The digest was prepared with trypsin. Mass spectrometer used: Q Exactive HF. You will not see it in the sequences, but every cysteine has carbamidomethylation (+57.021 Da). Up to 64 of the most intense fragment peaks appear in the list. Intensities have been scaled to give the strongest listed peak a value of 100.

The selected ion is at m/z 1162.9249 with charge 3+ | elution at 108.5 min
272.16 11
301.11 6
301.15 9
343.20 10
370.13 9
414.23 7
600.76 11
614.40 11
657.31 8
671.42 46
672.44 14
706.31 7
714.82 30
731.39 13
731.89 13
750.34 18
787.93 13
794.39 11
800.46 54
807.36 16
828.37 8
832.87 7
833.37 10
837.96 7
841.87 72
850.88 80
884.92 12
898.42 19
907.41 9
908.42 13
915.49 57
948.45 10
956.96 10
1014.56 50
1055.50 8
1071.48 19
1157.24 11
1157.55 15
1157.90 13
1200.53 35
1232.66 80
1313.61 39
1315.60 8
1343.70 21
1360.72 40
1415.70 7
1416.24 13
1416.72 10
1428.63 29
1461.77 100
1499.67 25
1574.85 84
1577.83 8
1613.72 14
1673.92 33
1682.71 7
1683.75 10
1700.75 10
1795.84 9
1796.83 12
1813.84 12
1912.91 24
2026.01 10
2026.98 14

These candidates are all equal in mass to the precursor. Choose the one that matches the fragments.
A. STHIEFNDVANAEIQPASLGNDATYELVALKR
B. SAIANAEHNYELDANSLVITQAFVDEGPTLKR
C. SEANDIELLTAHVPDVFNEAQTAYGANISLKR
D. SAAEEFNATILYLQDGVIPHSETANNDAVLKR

B.

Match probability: 0.99
Ion assignments:
1461.77: y(13)
1574.85: y(14)
850.88: b(16)++
1232.66: y(11)
841.87: b(16)-H2O++
915.49: y(8)
800.46: y(7)
1014.56: y(9)
671.42: y(6)
1360.72: y(12)
1313.61: b(12)
1200.53: b(11)
1673.92: y(15)
714.82: b(13)++
1428.63: b(13)
1499.67: b(14)
1912.91: b(18)
1343.70: y(12)-NH3
1071.48: b(10)
898.42: b(17)-H2O++
750.34: b(14)++
807.36: b(15)++
1613.72: b(15)
731.89: y(13)++ M+1
908.42: b(9)
731.39: y(13)++
787.93: y(14)++
1813.84: b(17)
794.39: b(8)
1157.24: parent-NH3+++
614.40: y(5)
272.16: b(3)
600.76: b(11)++
956.96: b(18)++
343.20: b(4)
948.45: b(18)-NH3++
1700.75: b(16)
907.41: b(17)++
301.15: internal TQA
657.31: b(7)
1055.50: b(20)-NH3++
414.23: internal NSLV
1415.70: y(25)++
706.31: b(13)-NH3++
301.11: internal DAN